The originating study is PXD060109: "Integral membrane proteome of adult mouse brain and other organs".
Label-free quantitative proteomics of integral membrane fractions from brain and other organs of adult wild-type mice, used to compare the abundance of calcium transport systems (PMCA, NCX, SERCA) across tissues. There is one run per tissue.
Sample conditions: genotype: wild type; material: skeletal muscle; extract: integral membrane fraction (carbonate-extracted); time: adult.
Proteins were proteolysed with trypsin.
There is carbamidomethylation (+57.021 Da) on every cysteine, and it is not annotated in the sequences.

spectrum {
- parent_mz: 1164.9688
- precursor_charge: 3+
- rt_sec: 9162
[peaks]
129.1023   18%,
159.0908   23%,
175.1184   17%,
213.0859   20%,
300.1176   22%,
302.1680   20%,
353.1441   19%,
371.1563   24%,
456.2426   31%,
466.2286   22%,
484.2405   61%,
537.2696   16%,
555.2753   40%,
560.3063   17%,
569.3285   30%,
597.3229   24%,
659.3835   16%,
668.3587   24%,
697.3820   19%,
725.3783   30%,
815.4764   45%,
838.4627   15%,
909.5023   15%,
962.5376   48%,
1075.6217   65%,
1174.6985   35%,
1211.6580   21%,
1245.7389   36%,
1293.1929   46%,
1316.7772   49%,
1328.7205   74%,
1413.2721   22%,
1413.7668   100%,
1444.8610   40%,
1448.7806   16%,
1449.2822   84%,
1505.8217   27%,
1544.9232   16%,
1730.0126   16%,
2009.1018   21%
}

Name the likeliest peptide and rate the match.
- LPDSALAGLAYSNLVYDWVKAAVLFGVVNTVAR [confident]

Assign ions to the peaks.
W immonium at 159.0908, y1 at 175.1184, PD internal at 213.0859, PDS internal at 300.1176, PDSA internal at 371.1563, a5 at 456.2426, b5-H2O at 466.2286, b5 at 484.2405, PDSALA internal at 555.2753, y5 at 560.3063, a6 at 569.3285, b6 at 597.3229, y6 at 659.3835, b7 at 668.3587, a8 at 697.3820, b8 at 725.3783, y8 at 815.4764, b9 at 838.4627, b10 at 909.5023, y9 at 962.5376, y10 at 1075.6217, y11 at 1174.6985, y12 at 1245.7389, y13 at 1316.7772, y26++ at 1413.2721, y14 at 1444.8610, y27++ at 1448.7806, y16 at 1730.0126

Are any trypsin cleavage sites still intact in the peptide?
1, located after K20.

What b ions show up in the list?
b5, b6, b7, b8, b9 and b10.

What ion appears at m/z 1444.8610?
m/z: 1444.8610 | Ion: y14 | Description: the last 14 residues (KAAVLFGVVNTVAR), charge 1+